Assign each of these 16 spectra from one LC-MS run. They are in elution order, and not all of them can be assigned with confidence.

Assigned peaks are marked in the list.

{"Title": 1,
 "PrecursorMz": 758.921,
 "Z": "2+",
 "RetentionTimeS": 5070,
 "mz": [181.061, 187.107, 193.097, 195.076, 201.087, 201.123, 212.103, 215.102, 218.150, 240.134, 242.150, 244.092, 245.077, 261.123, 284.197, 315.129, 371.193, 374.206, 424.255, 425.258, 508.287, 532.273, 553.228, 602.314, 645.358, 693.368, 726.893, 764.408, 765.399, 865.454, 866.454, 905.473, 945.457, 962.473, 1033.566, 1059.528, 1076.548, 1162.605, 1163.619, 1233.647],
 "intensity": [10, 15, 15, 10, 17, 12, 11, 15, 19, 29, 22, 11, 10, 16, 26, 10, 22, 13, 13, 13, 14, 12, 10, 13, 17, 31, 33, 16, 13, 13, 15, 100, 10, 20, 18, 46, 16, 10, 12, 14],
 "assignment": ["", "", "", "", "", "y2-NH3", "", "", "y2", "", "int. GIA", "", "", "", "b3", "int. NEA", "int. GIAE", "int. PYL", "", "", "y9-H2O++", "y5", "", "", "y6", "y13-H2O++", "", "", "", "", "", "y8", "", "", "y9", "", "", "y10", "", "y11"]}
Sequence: IGIAEKPYLNEAAK
Reliability: 0.99
Modified residues: none; Organism: Chlorobaculum tepidum

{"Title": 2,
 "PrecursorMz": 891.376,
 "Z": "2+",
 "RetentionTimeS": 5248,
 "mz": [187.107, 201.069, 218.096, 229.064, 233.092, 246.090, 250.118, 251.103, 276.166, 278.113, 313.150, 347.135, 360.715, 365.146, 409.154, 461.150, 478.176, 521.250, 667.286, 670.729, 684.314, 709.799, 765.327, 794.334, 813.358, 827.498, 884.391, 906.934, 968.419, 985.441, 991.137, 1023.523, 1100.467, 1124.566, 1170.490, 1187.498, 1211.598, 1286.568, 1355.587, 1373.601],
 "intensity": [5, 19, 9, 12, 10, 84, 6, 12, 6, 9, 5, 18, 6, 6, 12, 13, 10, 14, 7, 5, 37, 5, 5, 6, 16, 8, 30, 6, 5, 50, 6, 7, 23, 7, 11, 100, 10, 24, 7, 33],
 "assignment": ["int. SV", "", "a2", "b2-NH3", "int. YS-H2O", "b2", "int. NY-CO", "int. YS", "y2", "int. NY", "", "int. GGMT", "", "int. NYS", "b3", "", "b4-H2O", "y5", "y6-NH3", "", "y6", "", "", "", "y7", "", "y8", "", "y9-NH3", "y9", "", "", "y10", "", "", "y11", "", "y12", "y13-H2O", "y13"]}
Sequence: MNYSVSDTAEYGGMTR
Reliability: 0.99
Modified residues: none; Organism: Chlorobaculum tepidum

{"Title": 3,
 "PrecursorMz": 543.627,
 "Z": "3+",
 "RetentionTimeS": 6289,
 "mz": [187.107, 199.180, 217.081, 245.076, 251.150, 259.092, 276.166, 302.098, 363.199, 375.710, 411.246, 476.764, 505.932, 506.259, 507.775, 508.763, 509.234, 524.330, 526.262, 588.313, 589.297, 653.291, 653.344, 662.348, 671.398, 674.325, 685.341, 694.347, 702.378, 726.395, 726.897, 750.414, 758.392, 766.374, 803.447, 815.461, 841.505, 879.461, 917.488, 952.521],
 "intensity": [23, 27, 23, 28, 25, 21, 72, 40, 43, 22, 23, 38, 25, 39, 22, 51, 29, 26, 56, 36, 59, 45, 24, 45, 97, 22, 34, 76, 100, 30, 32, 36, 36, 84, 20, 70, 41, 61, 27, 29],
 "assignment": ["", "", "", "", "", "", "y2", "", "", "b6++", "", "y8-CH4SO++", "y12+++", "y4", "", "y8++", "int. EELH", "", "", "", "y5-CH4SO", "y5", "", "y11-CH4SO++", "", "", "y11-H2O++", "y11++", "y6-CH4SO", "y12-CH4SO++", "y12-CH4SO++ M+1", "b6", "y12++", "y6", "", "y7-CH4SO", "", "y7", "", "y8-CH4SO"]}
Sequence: LKEELHLLM(ox)TETR
Reliability: 0.99
Modified residues: oxidation on M9; Organism: Chlorobaculum tepidum

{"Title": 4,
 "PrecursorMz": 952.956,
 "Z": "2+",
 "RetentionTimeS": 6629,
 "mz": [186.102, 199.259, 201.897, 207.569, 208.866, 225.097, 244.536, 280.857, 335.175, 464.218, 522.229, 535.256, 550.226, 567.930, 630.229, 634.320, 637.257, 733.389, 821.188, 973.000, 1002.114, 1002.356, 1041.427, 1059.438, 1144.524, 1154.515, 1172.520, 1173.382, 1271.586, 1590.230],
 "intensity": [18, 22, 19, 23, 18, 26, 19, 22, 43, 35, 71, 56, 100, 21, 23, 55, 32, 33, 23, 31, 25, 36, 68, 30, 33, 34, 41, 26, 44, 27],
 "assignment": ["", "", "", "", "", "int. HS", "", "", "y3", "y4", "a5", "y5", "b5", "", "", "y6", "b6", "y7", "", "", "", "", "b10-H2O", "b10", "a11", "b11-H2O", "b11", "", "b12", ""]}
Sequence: (pyro)-QSDVHSGTYTIVVAEGMK
Reliability: 0.90
Modified residues: cyclisation to pyroglutamate on the N-terminus; Organism: Chlorobaculum tepidum

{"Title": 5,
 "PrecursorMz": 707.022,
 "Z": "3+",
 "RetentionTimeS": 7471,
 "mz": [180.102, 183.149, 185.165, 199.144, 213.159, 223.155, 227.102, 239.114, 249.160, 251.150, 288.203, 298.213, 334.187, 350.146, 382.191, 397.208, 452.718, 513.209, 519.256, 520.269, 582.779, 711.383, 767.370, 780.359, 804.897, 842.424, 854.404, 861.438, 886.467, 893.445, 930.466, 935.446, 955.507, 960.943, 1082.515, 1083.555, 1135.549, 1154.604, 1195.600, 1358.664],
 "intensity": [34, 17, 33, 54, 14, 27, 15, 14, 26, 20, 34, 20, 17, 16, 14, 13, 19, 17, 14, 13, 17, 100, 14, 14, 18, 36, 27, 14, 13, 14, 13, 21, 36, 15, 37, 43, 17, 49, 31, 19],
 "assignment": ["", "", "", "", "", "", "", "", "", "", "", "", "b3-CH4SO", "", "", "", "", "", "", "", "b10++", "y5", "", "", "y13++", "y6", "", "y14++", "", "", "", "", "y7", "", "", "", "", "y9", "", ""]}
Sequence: LM(ox)HITDTHAQLMPIYYR
Reliability: 0.90
Modified residues: oxidation on M2; Organism: Chlorobaculum tepidum

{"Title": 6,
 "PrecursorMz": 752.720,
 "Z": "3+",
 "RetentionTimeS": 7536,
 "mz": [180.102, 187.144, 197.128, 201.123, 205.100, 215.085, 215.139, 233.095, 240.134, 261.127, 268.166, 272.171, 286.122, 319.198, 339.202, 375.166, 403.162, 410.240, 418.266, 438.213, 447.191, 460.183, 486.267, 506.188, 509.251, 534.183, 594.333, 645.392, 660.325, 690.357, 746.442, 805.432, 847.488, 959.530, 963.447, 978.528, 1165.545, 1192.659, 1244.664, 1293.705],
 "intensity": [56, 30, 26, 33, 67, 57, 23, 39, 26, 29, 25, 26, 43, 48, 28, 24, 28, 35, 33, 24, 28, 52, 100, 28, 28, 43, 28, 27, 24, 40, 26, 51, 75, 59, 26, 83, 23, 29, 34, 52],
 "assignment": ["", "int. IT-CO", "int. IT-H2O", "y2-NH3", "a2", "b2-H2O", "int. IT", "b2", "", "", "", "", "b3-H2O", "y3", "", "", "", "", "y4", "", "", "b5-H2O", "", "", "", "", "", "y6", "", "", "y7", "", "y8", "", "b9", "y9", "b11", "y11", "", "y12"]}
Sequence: MTASSDEKITTIMTTNLVTAK
Reliability: 0.99
Modified residues: none; Organism: Chlorobaculum tepidum
Probable second peptide in the scan: LM(ox)ADVGLVGFPNAGK [z=2] - b2 261.127, b4 447.191, y5 486.267, y7 690.357, y10 959.530, y13 1244.664

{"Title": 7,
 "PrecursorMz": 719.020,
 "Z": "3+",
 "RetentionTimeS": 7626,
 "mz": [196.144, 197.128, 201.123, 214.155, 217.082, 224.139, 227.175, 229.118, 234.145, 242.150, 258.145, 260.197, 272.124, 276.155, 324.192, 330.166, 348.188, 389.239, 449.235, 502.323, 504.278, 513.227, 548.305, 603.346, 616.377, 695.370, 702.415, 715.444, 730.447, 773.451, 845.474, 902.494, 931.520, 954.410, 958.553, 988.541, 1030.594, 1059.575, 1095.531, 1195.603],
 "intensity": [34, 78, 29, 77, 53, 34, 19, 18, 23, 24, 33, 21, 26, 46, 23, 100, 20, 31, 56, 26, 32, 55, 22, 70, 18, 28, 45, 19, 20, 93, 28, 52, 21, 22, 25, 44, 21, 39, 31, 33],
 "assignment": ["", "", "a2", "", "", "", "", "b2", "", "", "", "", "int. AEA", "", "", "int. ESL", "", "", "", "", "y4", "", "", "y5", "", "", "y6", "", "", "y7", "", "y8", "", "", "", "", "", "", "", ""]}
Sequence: LDPPGNSMQGANAEAVVESLR
Reliability: 0.90
Modified residues: none; Organism: Chlorobaculum tepidum

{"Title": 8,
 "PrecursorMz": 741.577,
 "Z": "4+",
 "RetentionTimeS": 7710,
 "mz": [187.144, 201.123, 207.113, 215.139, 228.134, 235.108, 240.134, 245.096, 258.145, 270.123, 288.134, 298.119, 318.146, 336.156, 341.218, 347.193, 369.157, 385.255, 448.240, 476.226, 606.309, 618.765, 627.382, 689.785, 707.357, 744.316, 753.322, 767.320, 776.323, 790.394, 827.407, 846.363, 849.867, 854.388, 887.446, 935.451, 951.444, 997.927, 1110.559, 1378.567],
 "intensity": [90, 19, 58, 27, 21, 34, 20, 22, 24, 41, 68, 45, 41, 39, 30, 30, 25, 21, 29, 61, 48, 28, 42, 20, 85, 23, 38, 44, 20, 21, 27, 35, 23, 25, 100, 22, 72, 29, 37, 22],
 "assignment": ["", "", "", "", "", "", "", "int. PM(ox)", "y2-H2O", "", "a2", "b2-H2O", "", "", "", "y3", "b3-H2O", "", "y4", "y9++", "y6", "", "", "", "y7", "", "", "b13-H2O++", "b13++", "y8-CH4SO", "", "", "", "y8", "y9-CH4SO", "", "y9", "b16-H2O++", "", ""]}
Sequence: EWAMEHGATHYTHWFQPM(ox)TGTTAEK
Reliability: 0.90
Modified residues: oxidation on M18; Organism: Chlorobaculum tepidum

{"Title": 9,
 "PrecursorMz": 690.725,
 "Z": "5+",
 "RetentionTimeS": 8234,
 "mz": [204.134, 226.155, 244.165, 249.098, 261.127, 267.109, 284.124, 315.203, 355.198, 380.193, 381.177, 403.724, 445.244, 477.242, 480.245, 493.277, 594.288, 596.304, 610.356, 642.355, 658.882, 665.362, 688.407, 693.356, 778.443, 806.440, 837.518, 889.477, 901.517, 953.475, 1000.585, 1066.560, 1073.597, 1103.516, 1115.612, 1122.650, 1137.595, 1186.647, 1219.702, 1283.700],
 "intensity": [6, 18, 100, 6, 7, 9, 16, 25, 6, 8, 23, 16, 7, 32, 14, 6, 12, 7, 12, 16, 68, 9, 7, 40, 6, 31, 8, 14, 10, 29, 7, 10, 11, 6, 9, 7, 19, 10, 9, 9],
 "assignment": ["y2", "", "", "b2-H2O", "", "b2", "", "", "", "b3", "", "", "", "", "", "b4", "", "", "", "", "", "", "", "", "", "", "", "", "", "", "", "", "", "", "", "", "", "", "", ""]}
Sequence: EHLLM(ox)PGGGSLHPASHETVDQHMHFIQQDGK
Reliability: 0.45
Other candidates: EHLLMPGGGSLHPASHETVDQHM(ox)HFIQQDGK (confidence 0.15)

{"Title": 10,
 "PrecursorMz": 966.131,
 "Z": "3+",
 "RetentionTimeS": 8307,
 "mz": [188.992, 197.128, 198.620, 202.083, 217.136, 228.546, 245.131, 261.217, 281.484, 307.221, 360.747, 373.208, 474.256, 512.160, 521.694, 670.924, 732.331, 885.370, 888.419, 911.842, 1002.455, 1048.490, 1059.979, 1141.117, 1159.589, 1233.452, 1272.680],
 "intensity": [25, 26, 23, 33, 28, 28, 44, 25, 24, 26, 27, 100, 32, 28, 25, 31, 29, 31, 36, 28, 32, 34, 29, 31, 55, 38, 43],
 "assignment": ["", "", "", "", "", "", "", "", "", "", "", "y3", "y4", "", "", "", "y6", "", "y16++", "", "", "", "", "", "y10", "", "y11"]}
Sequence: TTSSNVLMVSTEGGMEIEKVAEETPEK
Reliability: 0.60

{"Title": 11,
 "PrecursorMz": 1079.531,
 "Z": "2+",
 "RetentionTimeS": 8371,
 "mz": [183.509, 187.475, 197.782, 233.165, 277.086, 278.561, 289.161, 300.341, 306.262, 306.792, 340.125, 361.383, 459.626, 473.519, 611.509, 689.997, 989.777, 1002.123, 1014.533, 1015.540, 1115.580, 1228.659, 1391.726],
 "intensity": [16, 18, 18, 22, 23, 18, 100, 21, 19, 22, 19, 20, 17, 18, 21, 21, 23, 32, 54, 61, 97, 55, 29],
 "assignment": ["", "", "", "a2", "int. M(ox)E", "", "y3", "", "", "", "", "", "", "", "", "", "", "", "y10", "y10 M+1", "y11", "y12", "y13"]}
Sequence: FLM(ox)ETEYITGQVINVDGGR
Reliability: 0.90
Modified residues: oxidation on M3; Organism: Chlorobaculum tepidum

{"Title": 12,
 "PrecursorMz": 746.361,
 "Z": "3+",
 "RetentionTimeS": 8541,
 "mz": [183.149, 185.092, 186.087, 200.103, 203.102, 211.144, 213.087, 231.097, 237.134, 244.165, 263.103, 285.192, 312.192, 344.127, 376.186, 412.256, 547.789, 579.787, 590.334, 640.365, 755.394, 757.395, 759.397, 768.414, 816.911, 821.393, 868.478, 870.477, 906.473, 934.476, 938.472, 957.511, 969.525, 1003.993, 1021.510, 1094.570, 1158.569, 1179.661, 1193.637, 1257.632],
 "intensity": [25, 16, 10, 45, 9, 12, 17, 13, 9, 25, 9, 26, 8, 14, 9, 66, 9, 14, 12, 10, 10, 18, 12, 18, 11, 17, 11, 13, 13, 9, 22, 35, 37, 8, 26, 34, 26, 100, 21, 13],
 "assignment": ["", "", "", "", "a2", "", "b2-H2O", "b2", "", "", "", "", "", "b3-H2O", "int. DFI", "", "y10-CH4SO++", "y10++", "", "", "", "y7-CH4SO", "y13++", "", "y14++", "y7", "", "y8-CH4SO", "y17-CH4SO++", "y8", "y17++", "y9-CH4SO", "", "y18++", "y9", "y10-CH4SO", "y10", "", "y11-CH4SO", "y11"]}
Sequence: ETMGSVDFIVHSIGM(ox)SQNIR
Reliability: 0.90
Modified residues: oxidation on M15; Organism: Chlorobaculum tepidum
Probable second peptide in the scan: AGAIPITIDLDPAPK [z=2] - b3 200.103, y2 244.165, y4 412.256, y6 640.365, y7 755.394, y8 868.478, y9 969.525, y11 1179.661

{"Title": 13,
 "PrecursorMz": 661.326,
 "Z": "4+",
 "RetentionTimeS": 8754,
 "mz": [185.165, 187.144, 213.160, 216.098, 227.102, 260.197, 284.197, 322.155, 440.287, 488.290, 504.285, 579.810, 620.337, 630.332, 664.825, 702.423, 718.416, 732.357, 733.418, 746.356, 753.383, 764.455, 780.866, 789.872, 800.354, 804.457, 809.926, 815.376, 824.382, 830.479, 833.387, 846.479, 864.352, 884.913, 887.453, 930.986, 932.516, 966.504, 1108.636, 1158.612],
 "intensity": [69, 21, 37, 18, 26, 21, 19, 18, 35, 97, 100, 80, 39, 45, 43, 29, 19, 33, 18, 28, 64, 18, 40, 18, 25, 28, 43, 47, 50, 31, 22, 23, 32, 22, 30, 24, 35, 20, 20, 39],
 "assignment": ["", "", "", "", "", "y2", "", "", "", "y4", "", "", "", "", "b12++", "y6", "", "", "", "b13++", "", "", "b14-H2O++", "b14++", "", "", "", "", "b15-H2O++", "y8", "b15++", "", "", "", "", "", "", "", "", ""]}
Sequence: KVTMQNLFHDGGYSSM(ox)GATIPMIK
Reliability: 0.65
Other candidates: KVTMQNLFHDGGYSSMGATIPM(ox)IK (confidence 0.25)
Organism: Chlorobaculum tepidum
Probable second peptide in the scan: TSIKPEVVVGNHDELLEALTPEQAITESKR [z=5] - y5 620.337, y6 733.418, y7 804.457, y8 932.516, y10 1158.612

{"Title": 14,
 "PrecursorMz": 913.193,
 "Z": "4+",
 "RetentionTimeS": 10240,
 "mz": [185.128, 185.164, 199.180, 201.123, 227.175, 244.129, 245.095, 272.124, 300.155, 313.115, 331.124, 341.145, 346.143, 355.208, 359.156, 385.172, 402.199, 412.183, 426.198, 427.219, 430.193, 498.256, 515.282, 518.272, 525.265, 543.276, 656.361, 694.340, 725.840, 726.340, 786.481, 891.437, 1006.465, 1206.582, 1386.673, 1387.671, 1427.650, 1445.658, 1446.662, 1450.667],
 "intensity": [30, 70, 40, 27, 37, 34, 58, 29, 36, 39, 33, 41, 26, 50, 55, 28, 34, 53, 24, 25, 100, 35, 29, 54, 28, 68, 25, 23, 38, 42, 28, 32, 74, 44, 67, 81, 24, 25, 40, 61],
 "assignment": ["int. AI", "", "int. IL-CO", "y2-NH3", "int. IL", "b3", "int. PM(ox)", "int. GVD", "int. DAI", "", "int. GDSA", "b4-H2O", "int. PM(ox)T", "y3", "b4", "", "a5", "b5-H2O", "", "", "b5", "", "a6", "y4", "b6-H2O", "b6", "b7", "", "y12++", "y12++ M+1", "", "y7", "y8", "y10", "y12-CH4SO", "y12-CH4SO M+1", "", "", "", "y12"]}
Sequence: SGVDAILVGDSASNVFAGHSTTLPM(ox)TVDEMIYHAK
Reliability: 0.90
Modified residues: oxidation on M25; Organism: Chlorobaculum tepidum

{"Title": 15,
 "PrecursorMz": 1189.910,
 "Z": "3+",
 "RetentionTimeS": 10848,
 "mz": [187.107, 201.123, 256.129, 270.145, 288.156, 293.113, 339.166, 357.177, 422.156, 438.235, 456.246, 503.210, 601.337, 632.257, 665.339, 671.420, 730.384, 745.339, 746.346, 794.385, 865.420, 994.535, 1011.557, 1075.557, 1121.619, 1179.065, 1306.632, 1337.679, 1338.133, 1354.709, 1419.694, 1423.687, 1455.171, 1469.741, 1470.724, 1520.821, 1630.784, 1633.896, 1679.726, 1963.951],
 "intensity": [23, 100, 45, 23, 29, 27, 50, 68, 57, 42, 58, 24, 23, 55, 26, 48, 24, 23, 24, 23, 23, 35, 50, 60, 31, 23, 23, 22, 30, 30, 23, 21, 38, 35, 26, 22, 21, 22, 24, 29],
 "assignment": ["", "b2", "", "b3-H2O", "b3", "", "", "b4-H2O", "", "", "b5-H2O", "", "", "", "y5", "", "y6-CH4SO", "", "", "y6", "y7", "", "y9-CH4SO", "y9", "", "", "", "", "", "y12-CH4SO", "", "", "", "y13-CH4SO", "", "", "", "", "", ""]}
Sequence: TVSSVVSSFFATSQLSQFMDQTNPLAEM(ox)TNKR
Reliability: 0.60

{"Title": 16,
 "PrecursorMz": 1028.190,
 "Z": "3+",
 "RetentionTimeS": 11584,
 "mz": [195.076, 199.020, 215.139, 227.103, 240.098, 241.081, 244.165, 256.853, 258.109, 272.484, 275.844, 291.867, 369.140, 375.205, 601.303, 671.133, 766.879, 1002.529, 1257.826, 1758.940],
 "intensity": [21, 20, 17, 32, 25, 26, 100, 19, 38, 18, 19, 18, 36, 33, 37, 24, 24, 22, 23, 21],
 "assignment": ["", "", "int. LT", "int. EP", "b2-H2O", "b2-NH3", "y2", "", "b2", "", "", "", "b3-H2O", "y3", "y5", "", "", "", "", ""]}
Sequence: QEEPGLASALTDLLAGRFPESWLPEMPK
Reliability: 0.60

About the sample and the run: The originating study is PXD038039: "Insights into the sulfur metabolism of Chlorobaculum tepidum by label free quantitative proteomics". The sample is from Chlorobaculum tepidum TLS. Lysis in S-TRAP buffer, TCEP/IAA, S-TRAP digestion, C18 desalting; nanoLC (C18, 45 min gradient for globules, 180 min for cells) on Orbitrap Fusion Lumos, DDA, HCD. Recorded for this sample: material: whole cell lysate; time: 20 hours post incubation. Enzyme used for proteolysis: trypsin. The fragmentation method was HCD.